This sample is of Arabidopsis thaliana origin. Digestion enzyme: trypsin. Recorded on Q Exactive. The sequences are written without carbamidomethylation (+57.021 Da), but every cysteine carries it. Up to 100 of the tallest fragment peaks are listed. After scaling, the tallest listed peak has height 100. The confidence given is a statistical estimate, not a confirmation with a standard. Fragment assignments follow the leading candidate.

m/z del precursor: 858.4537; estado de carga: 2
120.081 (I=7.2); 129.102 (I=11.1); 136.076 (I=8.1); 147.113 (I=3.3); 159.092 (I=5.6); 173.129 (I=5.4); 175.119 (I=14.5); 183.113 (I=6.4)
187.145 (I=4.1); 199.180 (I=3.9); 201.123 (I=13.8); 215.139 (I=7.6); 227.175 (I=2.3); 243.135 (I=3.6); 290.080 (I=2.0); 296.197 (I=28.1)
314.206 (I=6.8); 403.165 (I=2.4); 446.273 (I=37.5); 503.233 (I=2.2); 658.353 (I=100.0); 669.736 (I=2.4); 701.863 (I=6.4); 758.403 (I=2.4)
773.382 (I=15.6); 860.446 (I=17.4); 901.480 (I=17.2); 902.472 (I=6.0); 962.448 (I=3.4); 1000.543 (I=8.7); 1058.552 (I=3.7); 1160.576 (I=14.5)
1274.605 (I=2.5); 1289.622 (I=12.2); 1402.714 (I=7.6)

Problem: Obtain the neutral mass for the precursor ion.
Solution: Neutral mass = 2 × (m/z − 1.00728) = 1714.893 Da.

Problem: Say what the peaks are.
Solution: 175.119: y1 +R | 446.273: y4 +ASI | 658.353: y6 +PD | 773.382: y7 +D | 901.480: y8 +K | 1000.543: y9 +V | 1160.576: y10 +C | 1289.622: y11 +E | 1402.714: y12 +L | 701.863: y12^2+ | 758.403: y13^2+ +I | 201.123: b2 +VT | 314.206: b3 +I | 1058.552: b9 | 183.113: b2-H2O | 296.197: b3-H2O | 173.129: a2 | 187.145: TI-CO internal | 199.180: IL-CO internal | 215.139: TI internal | 227.175: IL internal | 243.135: LE internal | 290.080: EC internal | 403.165: LEC internal | 503.233: CVKD internal

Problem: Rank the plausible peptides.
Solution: VTILECVKDPDASIR - 99%

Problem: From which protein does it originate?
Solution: AP-1 complex subunit gamma-1 (GAMMA-ADR, Q84K16), residues 352 to 366 (other genes whose proteins hold it: 5).

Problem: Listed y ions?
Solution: y1, y4, y6, y7, y8, y9, y10, y11, y12 and y13.